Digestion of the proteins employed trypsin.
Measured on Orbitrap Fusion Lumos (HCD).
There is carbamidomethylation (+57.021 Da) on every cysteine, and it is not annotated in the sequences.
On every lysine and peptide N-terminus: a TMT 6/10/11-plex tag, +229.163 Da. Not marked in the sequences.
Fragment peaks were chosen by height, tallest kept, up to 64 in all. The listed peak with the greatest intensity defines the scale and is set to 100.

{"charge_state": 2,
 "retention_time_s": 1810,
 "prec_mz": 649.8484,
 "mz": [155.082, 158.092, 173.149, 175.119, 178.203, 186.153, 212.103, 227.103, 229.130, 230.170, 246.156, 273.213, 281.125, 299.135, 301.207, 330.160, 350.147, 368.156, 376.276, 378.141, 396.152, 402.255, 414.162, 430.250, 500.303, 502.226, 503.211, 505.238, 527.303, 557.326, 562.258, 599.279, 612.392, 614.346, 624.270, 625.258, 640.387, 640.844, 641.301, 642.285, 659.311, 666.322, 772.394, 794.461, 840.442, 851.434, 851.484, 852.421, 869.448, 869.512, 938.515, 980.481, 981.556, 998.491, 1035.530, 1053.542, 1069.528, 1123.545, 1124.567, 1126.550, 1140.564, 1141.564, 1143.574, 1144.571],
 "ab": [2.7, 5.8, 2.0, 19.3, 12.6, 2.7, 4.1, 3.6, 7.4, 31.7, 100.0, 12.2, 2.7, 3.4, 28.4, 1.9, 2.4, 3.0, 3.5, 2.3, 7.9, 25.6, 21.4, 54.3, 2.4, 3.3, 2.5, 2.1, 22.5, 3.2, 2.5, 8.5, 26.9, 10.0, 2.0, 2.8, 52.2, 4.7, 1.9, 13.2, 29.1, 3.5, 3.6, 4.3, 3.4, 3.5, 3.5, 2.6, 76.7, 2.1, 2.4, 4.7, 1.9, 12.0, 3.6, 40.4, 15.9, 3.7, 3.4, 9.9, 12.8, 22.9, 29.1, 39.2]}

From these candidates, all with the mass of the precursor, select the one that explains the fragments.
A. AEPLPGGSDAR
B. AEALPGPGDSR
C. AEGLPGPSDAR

A.

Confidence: high, 99%
Marked peaks: 155.082 PG internal, 158.092 y1-NH3, 175.119 y1, 212.103 PGG internal, 227.103 EP internal, 229.130 y2-NH3, 230.170 whole tag, 246.156 y2, 273.213 a1, 299.135 PGGS internal, 301.207 b1, 330.160 y7^2, 402.255 a2, 414.162 PGGSD internal, 430.250 b2, 505.238 y5, 527.303 b3, 562.258 y6, 612.392 a4, 640.387 b4, 640.844 precursor-H2O^2, 641.301 y7-H2O, 642.285 y7-NH3, 659.311 y7, 772.394 y8, 794.461 b6, 851.434 y9-H2O, 851.484 b7, 852.421 y9-NH3, 869.448 y9, 938.515 b8, 980.481 y10-H2O, 998.491 y10, 1035.530 b9-H2O, 1053.542 b9